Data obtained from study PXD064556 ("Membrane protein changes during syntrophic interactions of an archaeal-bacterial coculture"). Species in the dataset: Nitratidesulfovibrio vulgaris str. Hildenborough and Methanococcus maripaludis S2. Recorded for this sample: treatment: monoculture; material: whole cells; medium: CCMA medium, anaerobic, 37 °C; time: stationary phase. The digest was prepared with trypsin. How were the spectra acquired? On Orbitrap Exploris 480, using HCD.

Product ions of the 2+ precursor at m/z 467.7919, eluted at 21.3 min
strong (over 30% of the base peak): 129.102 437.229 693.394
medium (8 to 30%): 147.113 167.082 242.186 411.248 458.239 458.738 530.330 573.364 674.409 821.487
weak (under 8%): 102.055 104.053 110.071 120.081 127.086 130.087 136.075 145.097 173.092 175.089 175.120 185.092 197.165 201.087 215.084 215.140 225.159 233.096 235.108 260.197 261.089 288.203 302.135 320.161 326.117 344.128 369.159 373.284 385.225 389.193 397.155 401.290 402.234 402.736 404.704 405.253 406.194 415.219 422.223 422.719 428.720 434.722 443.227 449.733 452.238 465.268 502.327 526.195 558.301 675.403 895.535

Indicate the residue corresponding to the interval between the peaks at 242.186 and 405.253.
The gap equals 163.067 and corresponds to tyrosine (Y), which has a residue mass of 163.063.

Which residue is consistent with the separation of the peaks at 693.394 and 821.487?
The observed gap, 128.093, agrees with the residue mass of lysine (K), 128.095.

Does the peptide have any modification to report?
No, none.

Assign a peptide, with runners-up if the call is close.
LKYELIR (prob. 99%)

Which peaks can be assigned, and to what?
102.06: imm E; 136.08: imm Y; 175.12: y1; 225.16: b2-NH3; 242.19: b2; 288.20: y2; 401.29: y3; 402.74: y6-NH3++; 405.25: b3; 411.25: y6++; 530.33: y4; 693.39: y5; 821.49: y6

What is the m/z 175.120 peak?
Identity of m/z 175.120: y1 - the last residue (R), charge 1+.

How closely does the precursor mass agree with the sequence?
Computed m/z 467.7897, giving +4.8 ppm error.

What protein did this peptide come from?
Aspartyl/glutamyl-tRNA(Asn/Gln) amidotransferase subunit B (gatB, P61350, Methanococcus maripaludis), residues 213 to 219.

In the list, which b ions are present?
b2 and b3.